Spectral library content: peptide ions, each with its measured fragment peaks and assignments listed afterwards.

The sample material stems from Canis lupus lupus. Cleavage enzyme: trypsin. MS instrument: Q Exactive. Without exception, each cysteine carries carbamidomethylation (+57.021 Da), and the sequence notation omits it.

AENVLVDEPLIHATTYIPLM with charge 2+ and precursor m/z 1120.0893
155.080: 4
168.065: 9
183.134: 7
183.149: 68 internal-PL-CO
186.075: 4
186.123: 10 internal-NV-CO
201.086: 10 b2
204.086: 7
211.144: 70 internal-PL
214.119: 5 internal-NV
222.851: 3
244.094: 4 internal-EN
263.142: 21 y2
315.129: 34 b3
327.200: 5 internal-NVL
343.159: 4 internal-ENV
355.190: 3
360.151: 7
360.194: 100 y3
366.136: 5
369.175: 4
371.157: 4
386.202: 19 a4
414.196: 25 b4
428.214: 5
473.277: 6 y4
482.258: 5
495.576: 4
499.286: 8 a5
510.255: 7 b5-NH3
527.281: 15 b5
532.322: 6 internal-PLIHA
538.284: 4
590.250: 4
609.319: 6 b6-NH3
626.346: 9 b6
642.068: 13
687.346: 9
809.419: 6
879.474: 6
897.488: 7
948.149: 5
948.463: 5
960.468: 9
982.513: 6
1010.567: 14
1034.731: 6
1139.610: 6
1141.557: 9
1173.589: 5
1198.176: 4
1240.626: 5
1254.623: 16
1326.665: 5
1330.700: 8 b12
1335.714: 6
1353.697: 17
1401.735: 11 b13
1466.777: 10
1467.806: 7
1503.793: 5
1585.802: 6 b15-H2O
1586.842: 6
1592.940: 6
1603.829: 8 b15
1613.821: 7 y14
1722.910: 7
1723.863: 8
1738.911: 9
1748.870: 11 b16-H2O
1766.884: 21 b16
1851.984: 10 a17
1852.956: 11
1862.965: 7 b17-NH3
1879.969: 55 b17
Conf.: very high